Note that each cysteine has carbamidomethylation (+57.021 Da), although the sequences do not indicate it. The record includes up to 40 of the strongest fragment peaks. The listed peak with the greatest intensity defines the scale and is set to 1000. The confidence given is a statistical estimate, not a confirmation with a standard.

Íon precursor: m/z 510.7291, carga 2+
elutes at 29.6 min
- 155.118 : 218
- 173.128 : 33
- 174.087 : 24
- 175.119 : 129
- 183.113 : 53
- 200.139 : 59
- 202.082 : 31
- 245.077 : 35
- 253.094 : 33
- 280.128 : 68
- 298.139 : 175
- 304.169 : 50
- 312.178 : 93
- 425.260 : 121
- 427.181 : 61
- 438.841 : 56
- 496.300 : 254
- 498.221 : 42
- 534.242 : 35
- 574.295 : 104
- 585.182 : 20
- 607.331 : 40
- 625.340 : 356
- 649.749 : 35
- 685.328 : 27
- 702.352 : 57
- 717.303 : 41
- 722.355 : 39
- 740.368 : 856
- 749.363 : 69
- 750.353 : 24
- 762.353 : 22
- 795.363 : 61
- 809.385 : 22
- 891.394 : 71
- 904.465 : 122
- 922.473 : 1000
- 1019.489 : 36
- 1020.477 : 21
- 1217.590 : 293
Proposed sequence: S[+79.9663]IDEALHR (0.99)
Calculated mass: 1019.4437 Da
Precursor error: -0.1 ppm
Matched intensity: 48%
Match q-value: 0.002
Precursor neutral mass: 1019.444 Da
Order taken from the database: S1-I2
Peak annotations: 175.119 (y1), 312.178 (y2), 425.260 (y3), 496.300 (y4), 625.340 (y5), 740.368 (y6), 607.331 (y5-18), 304.169 (y5-18(2+)), 722.355 (y6-18), 183.113 (b2-98), 298.139 (b3-98), 427.181 (b4-98), 498.221 (b5-98), 253.094 (a2), 245.077 (int DE)
Likely also present: NSLPTKEDIEEEK, charge 3, m/z 511.25; its peaks: 202.082 (b2), 534.242 (y4), 762.353 (y6), 891.394 (y7), 1019.489 (y8), 1217.590 (y10)

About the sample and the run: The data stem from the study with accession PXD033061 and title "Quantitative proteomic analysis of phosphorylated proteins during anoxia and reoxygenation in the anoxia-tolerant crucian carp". The sample under study is from Carassius carassius. Protease for the digest: trypsin. Spectra were acquired on Q Exactive.